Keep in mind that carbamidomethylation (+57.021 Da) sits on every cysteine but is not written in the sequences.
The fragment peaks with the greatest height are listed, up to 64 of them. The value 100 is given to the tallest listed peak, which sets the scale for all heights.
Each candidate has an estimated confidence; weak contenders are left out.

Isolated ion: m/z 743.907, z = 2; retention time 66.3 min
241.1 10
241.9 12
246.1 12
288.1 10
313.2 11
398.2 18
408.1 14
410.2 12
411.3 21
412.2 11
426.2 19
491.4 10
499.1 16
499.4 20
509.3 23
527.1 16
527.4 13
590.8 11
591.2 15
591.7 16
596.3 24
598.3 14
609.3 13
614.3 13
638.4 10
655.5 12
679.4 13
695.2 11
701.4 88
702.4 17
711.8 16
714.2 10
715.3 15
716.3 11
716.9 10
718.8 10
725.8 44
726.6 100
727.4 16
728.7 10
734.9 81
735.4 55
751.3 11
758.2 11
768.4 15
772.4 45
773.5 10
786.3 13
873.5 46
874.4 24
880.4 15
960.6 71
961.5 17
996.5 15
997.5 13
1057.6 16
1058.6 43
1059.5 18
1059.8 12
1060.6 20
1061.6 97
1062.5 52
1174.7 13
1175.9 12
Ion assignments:
b(4) 313.2
a(5) 398.2
b(5)-H2O 408.1
b(5) 426.2
b(6)-H2O 509.3
b(6) 527.4
b(7)-H2O 596.3
b(7) 614.3
y(7) 701.4
y(7) isotope 702.4
b(8) 715.3
p-H2O++ 734.9
b(9)-H2O 768.4
y(8) 772.4
y(8) isotope 773.5
y(9) 873.5
y(9) isotope 874.4
y(10) 960.6
y(10) isotope 961.5
b(11) 996.5
y(11) 1061.6
y(11) isotope 1062.5
y(12) 1174.7
y(12) isotope 1175.9
Best candidate: PGSALTSTAPIGSSLK
P(correct): 0.99
Lower-ranked matches: -
Modifications: none | Molecular formula: C64H111N17O23 | Monoisotopic mass: 1485.8039 Da | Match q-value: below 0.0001 | Precursor neutral mass: 1485.799 Da

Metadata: The origin of the sample is Prymnesium parvum. Sample details: strain: 12B1; material: lyophilized cell pellet; extract: tryptic peptides (urea/SDS lysate). Proteolysis was carried out with trypsin. Instrument: Orbitrap Fusion; fragmentation: CID. Fragment masses are of low resolution, good to about 0.5 m/z.